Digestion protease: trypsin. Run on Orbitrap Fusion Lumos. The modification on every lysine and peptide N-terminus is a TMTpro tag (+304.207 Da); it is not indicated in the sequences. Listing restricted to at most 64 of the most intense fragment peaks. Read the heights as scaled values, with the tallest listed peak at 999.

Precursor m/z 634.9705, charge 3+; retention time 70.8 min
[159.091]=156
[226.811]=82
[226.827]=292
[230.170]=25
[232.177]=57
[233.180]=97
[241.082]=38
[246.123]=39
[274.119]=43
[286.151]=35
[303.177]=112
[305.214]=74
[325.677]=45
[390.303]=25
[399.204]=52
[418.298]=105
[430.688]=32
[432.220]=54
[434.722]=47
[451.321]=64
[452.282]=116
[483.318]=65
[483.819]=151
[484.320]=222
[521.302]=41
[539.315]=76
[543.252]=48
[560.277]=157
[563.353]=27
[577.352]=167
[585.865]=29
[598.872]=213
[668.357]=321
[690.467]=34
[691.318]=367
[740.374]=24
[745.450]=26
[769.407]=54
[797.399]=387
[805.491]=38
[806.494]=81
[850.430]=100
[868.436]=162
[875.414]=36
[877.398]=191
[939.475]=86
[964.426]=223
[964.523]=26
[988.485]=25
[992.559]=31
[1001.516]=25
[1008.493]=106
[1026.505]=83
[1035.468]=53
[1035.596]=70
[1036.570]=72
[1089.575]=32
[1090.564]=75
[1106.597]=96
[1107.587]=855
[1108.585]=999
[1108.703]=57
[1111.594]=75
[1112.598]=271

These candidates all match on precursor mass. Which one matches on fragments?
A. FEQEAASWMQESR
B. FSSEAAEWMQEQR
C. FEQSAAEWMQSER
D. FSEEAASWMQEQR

D, peptide FSEEAASWMQEQR. b and y ions matched to peaks: 1 for A, 8 for B, 1 for C and 14 for D.

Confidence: near certain, 99%
Annotated peaks: 159.091 (imm. W); 286.151 (y2-NH3); 303.177 (y2); 305.214 (tag ion); 430.688 (y6-NH3^2); 432.220 (y3); 452.282 (b1); 521.302 (b2-H2O); 539.315 (b2); 543.252 (y4-NH3); 560.277 (y4); 668.357 (b3); 691.318 (y5); 769.407 (a4); 797.399 (b4); 850.430 (b5-H2O); 868.436 (b5); 877.398 (y6); 939.475 (b6); 964.426 (y7); 1008.493 (b7-H2O); 1026.505 (b7); 1035.468 (y8)